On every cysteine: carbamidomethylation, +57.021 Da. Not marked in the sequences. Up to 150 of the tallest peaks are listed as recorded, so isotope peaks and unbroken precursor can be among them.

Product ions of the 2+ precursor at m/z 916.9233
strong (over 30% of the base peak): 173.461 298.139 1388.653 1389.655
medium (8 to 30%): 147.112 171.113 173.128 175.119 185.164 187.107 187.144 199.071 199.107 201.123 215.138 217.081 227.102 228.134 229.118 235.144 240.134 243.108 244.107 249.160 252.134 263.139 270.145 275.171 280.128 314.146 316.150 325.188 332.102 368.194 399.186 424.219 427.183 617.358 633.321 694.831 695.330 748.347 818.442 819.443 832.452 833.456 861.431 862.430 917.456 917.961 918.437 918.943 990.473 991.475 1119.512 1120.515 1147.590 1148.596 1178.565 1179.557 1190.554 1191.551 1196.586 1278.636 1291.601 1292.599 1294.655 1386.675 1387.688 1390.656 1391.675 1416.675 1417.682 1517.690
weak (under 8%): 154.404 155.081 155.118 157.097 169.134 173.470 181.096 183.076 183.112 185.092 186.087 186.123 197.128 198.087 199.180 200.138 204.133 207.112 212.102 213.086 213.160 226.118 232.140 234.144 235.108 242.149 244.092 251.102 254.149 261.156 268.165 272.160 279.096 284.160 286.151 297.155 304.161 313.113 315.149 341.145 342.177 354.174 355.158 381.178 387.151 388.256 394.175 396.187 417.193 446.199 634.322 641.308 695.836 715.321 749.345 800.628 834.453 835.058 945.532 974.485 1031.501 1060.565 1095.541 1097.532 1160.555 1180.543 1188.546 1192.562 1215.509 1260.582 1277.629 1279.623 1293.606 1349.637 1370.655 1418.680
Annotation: 175.119 [y1], 199.071 [b2-H2O], 217.081 [b2], 252.134 [int(PTA-H2O)], 270.145 [int(PTA)], 286.151 [y2-H2O], 298.139 [b3-H2O], 304.161 [y2], 316.150 [b3], 399.186 [int(EPTA)], 427.183 [b4-H2O], 633.321 [y5], 634.322 [y5 isotope], 694.831 [y12++], 695.330 [y12++ isotope], 695.836 [y12++ 2nd isotope], 748.347 [y6], 749.345 [y6 isotope], 861.431 [y7], 862.430 [y7 isotope], 990.473 [y8], 991.475 [y8 isotope], 1119.512 [y9], 1120.515 [y9 isotope], 1190.554 [y10], 1191.551 [y10 isotope], 1192.562 [y10 2nd isotope], 1291.601 [y11], 1292.599 [y11 isotope], 1293.606 [y11 2nd isotope], 1370.655 [y12-H2O], 1388.653 [y12], 1389.655 [y12 isotope], 1390.656 [y12 2nd isotope], 1517.690 [y13]
Proposed peptide: ESVEPTAEEIDSEIER (prob. 99%)
Modifications: none | Molecular formula: C75H121N19O34 | Precursor error: -0.2 ppm | Matched intensity: 38% | Bonds covered: 12 of 15 | Observed mass: 1831.832 Da

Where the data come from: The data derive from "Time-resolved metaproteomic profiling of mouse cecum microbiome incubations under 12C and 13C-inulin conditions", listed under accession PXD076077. Peptides were produced with trypsin as the protease. Note that the data were acquired on Orbitrap Fusion with HCD fragmentation.